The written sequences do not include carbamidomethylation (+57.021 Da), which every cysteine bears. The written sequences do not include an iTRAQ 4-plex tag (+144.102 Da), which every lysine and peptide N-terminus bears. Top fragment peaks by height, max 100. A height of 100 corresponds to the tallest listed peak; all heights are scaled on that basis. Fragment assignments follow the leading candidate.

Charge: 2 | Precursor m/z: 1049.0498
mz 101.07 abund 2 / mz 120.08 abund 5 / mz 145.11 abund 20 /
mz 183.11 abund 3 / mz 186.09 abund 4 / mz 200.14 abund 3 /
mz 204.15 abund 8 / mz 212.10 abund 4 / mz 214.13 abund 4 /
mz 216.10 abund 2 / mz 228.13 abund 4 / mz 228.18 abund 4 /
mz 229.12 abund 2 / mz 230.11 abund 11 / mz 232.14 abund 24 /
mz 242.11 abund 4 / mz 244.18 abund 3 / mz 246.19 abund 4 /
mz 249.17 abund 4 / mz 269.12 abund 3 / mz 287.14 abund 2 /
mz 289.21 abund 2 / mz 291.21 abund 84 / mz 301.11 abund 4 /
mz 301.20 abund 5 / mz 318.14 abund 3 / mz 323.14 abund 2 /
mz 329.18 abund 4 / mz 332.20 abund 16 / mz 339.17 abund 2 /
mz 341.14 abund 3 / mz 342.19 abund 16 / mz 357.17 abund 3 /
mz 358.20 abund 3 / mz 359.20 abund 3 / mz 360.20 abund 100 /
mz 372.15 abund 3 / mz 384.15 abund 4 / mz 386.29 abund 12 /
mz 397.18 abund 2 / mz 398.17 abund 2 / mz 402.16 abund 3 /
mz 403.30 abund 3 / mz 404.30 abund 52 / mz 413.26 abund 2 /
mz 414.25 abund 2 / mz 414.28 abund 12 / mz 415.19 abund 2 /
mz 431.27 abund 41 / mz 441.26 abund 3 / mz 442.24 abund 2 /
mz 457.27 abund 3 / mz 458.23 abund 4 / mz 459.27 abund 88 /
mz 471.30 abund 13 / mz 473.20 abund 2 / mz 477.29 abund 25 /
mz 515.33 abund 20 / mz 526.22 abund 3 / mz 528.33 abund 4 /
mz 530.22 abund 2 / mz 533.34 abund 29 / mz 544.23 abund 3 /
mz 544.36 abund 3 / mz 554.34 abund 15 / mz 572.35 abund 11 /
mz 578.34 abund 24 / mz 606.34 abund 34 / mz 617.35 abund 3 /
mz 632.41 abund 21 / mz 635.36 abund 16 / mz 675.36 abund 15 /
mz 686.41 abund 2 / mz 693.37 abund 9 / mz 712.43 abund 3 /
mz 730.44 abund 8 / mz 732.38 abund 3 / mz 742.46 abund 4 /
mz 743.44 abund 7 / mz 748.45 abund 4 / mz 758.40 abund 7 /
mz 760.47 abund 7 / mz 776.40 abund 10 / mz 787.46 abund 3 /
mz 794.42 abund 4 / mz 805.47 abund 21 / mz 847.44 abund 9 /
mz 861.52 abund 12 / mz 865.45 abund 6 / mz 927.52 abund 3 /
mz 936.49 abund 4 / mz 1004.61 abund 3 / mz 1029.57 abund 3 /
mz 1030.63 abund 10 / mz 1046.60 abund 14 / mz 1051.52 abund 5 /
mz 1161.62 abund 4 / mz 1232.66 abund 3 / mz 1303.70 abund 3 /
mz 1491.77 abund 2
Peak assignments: imm Q at 101.07, imm F at 120.08, cleaved tag at 145.11, int. GQ at 186.09, int. QV-28 at 200.14, a1 at 204.15, int. QT-18 at 212.10, int. QV at 228.13, int. VE at 229.12, int. QT at 230.11, b1 at 232.14, int. GQT-18 at 269.12, int. GQT at 287.14, y1 at 291.21, int. DGQ at 301.11, int. TQV at 329.18, a2 at 332.20, int. QVE-18 at 339.17, b2-18 at 342.19, int. QVE at 357.17, b2 at 360.20, int. ADGQ at 372.15, y2-18 at 386.29, int. DGQT at 402.16, y2 at 404.30, int. GQTQ at 415.19, a3 at 431.27, b3-18 at 441.26, b3-17 at 442.24, int. TQVE at 458.23, b3 at 459.27, y3-18 at 515.33, y3 at 533.34, a4 at 578.34, b4 at 606.34, y4 at 632.41, b5-18 at 675.36, b5 at 693.37, y5-18 at 742.46, y5-17 at 743.44, y5 at 760.47, b6 at 794.42, b7-18 at 847.44, y6 at 861.52, b7 at 865.45, b8 at 936.49, y8-17 at 1029.57, y8 at 1046.60, b9 at 1051.52, y9 at 1161.62, y10 at 1232.66, y11 at 1303.70, y13 at 1491.77
Peptide: SQVFSTAADGQTQVEIK
Confidence: 90%
Modifications: only the fixed ones
Precursor error: -6.8 ppm
Share of listed intensity explained: 75%
Backbone bonds with an ion: 15 of 16
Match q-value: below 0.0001
Source protein: Stress-70 protein, mitochondrial (Hspa9, P38647)
Species: Mus musculus
Measured neutral mass: 2096.085 Da

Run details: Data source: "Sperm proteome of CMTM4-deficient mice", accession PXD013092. Organism(s): Mus musculus. Sample conditions: material: sperm; itraq mix: Cmtm4 knockout and wild type. Proteolytic enzyme: trypsin. Instrument used: Q Exactive.